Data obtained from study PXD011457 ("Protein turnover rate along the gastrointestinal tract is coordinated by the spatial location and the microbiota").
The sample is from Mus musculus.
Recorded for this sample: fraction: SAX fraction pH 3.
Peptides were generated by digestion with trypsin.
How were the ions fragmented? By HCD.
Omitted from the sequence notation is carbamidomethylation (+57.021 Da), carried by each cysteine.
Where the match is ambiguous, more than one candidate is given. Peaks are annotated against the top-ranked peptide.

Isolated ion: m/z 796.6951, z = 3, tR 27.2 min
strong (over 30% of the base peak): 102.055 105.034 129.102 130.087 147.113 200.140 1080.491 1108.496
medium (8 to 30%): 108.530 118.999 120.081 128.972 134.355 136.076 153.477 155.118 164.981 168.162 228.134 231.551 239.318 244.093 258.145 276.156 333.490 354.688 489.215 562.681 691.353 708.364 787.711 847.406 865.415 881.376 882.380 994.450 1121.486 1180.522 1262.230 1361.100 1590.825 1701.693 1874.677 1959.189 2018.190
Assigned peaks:
y1 +K 147.113
y2 +E 276.156
y5 +REF 708.364
y5(2+) 354.688
y8 +EQD 1080.491
b2 +NL 228.134
b6 691.353
b8 +SS 865.415
b10 +QD 1108.496
b19(2+) 1121.486
y1-H2O 129.102
y1-NH3 130.087
y2-H2O 258.145
b8-H2O 847.406
a2 200.140
internal QD 244.093
imm E 102.055
imm F 120.081
imm Y 136.076
Interpretation: NLSRGYSSQDAEEQDREFEK
Conf.: 90%
Mods: none
Chemical formula: C98H150N30O40
Calculated mass: 2387.0626 Da
Share of listed intensity explained: 65%
Bond coverage: 8 of 19
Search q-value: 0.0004
Protein: 182 kDa tankyrase-1-binding protein (Tnks1bp1, P58871)
Position in protein: 905-924
Organism: Mus musculus
Order not fixed by the main ion series: N1-L2, S3-Y6, Q9-D10, A11-E12, E13-D15, R16-F18